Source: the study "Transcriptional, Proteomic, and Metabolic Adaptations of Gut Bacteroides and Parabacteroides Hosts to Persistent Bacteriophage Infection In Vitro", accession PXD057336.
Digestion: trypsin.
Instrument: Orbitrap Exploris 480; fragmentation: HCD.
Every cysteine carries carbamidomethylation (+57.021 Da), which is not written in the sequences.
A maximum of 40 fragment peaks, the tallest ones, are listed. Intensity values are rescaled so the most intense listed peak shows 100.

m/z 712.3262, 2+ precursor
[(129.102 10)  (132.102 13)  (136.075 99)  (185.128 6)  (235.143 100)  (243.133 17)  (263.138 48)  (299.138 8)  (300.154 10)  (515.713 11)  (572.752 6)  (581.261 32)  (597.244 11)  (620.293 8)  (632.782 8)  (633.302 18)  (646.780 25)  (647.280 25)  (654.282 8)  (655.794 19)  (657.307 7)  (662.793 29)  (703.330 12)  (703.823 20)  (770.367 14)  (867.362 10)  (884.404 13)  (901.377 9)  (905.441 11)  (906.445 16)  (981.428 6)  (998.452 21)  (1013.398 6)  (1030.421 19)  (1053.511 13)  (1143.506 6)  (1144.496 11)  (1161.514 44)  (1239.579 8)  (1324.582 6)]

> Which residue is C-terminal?
L/I, that is, leucine or isoleucine.

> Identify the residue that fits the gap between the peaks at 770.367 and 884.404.
The observed gap, 114.037, agrees with the residue mass of asparagine (N), 114.043.

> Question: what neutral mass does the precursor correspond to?
1422.638 Da, which is the difference m/z − 1.00728 multiplied by 2.

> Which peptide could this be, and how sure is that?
{"VYYNNHKDEEI": 0.99}

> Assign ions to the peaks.
132.102	y1
633.302	y5
770.367	y6
884.404	y7
998.452	y8
1161.514	y9
581.261	y9 2+
1324.582	y10
662.793	y10 2+
263.138	b2
654.282	b5
646.780	b10 2+
243.133	y2-H2O
981.428	y8-NH3
1143.506	y9-H2O
1144.496	y9-NH3
572.752	y9-NH3 2+
235.143	a2
136.075	imm(Y)
647.280	b10 2+ 13C

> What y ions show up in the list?
y1, y5, y6, y7, y8, y9 and y10.

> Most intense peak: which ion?
At m/z 235.143 the ion is a2, which denotes the first 2 residues (VY), charge 1+, minus CO.

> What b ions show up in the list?
b2, b5 and b10.